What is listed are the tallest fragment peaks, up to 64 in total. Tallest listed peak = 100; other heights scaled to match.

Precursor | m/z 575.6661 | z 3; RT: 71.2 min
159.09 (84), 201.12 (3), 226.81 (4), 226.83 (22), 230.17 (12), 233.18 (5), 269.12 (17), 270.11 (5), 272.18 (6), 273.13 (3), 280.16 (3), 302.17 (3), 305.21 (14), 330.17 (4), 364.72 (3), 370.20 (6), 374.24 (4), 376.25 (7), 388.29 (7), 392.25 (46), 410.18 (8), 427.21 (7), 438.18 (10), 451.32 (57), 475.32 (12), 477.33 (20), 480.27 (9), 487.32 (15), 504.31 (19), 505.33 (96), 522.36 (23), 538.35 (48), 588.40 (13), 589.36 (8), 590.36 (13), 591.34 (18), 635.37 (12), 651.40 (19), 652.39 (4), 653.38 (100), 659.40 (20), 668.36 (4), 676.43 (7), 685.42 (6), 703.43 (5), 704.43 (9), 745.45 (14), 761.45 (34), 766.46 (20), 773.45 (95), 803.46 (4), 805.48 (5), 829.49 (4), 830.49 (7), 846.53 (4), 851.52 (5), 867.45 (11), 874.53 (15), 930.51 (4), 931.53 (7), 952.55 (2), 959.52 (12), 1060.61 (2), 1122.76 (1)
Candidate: (tmtpro)-SIPGNWIDSK(tmtpro) - 99%
Chemical formula: C66[13C]14H127N15[15N]4O22; Cleavages seen: 8 of 9; Source protein: S-adenosylmethionine synthase (metK, Q6MPK2); Species: Bdellovibrio bacteriovorus; Observed mass: 1723.976 Da
Assignments: imm. W at 159.09, internal-PGN at 269.12, tag ion at 305.21, b1 at 392.25, y1 at 451.32, a2 at 477.33, b2-H2O at 487.32, b2 at 505.33, y2 at 538.35, y3-H2O at 635.37, y3 at 653.38, b4 at 659.40, a5 at 745.45, y4 at 766.46, b5 at 773.45, a6 at 931.53, y5 at 952.55, b6 at 959.52

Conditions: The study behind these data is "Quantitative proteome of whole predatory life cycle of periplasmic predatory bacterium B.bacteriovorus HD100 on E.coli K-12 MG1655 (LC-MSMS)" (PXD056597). Derived from Bdellovibrio bacteriovorus HD100. Sample conditions: strain: HD100 and K-12 MG1655; material: cell pellet; genotype: wild type; medium: Ca/HEPES buffer. Digestion: trypsin. Spectra from Orbitrap Fusion Lumos.